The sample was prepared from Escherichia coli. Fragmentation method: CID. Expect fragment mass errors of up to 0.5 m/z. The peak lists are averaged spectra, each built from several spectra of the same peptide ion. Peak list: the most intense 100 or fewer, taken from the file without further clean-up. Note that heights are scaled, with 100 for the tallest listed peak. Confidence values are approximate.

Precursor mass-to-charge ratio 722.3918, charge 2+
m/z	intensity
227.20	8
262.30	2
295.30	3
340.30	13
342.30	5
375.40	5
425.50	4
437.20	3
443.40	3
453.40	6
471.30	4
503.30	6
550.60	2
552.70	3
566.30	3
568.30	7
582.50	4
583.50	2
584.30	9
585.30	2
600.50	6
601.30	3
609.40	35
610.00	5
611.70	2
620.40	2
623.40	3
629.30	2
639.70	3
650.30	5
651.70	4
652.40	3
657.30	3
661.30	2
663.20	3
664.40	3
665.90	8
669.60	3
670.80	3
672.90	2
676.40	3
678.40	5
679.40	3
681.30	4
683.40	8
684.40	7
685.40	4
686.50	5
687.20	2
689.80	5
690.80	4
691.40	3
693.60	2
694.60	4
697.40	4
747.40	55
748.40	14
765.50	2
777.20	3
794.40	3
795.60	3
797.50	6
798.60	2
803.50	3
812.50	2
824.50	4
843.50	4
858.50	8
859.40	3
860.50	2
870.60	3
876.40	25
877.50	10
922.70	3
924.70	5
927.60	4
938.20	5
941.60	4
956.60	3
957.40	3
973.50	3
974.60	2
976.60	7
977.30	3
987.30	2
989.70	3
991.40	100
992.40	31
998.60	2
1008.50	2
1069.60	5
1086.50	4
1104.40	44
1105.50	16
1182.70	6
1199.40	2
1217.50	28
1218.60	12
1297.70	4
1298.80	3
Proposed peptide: LLLLDEPM(+15.99)GALDK (confidence 0.99)
Modifications: oxidation on M8 | Formula: C64H110N14O21S | Monoisotopic mass: 1442.7691 Da | Share of listed intensity explained: 66% | Cleavages seen: 12 of 12
Peak labels: b2 at 227.20 | y2 at 262.30 | b3 at 340.30 | b4 at 453.40 | y5 at 503.30 | b5 at 568.30 | y11(2+) at 609.40 | y6 at 650.30 | y12(2+) at 665.90 | b6 at 697.40 | y7 at 747.40 | y7+i at 748.40 | b7 at 794.40 | y8-H2O at 858.50 | y8 at 876.40 | y8+i at 877.50 | b8 at 941.60 | y9-H2O at 973.50 | y9-H2O+i at 974.60 | y9 at 991.40 | y9+i at 992.40 | b9 at 998.60 | b10 at 1069.60 | y10-H2O at 1086.50 | y10 at 1104.40 | y10+i at 1105.50 | b11 at 1182.70 | y11 at 1217.50 | y11+i at 1218.60 | b12 at 1297.70 | b12+i at 1298.80